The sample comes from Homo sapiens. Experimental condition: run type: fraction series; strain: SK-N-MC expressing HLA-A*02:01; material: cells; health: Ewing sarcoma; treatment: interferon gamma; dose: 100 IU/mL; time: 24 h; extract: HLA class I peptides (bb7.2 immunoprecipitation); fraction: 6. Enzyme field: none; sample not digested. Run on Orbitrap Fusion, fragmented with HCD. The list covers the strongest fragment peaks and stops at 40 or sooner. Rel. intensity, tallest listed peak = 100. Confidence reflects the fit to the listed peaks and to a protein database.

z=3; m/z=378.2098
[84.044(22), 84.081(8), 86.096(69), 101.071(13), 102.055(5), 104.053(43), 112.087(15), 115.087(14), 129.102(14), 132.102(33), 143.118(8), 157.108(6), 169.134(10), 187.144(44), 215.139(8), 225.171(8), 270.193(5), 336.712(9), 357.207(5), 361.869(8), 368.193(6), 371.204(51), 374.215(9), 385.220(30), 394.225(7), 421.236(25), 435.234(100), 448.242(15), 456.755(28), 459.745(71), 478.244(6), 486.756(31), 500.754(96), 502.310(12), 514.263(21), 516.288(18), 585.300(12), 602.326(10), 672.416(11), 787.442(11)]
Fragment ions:
ion	m/z
imm(Q-NH3)	84.044
imm(K-NH3)	84.081
imm(L/I)	86.096
imm(Q)	101.071
imm(M)	104.053
imm(R-NH3)	112.087
a2	187.144
b2	215.139
y6^2	336.712
b7-H2O^2	371.204
y3	374.215
y7-H2O^2	385.220
y7^2	394.225
b8-H2O^2	435.234
y8^2	459.745
y4	502.310
y9^2	516.288
y6	672.416
y7	787.442
Possible peptides:
1. TLMDGLKQRA 99%
Modified residues: none
Molecular formula: C47H85N15O15S
Matched intensity: 60%
Cleavages seen: 6 of 9
From protein: Transitional endoplasmic reticulum ATPase (VCP, P55072)
Taxon: Homo sapiens
Precursor neutral mass: 1131.608 Da